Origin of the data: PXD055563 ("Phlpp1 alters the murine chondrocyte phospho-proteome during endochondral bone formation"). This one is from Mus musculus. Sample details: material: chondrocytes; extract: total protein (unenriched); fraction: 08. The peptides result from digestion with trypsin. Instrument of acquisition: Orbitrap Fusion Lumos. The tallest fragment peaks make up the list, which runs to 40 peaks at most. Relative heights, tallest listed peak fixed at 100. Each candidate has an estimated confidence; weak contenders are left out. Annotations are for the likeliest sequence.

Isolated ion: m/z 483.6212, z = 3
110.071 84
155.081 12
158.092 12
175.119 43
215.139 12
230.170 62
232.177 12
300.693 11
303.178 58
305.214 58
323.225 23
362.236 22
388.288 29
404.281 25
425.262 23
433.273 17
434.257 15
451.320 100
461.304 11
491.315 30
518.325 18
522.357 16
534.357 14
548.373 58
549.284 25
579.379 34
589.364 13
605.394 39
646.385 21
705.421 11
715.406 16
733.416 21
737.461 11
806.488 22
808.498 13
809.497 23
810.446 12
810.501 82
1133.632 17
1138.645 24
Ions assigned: imm(H) at 110.071 | intact tag at 305.214 | b(1)+ at 362.236 | y(1)+ at 451.320 | b(2)+ at 461.304 | b(3)+ at 518.325 | y(2)+ at 522.357 | y(3)+ at 579.379 | b(4)+ at 589.364 | b(5)+ at 646.385 | a(6)+ at 705.421 | b(6)-H2O+ at 715.406 | b(6)+ at 733.416
Possible peptides:
1) [TMTpro]-GVGAGSHGAK[TMTpro] | 99%
Formula: C50[13C]14H107N15[15N]4O18 | Observed mass: 1447.842 Da | Order taken from the database: none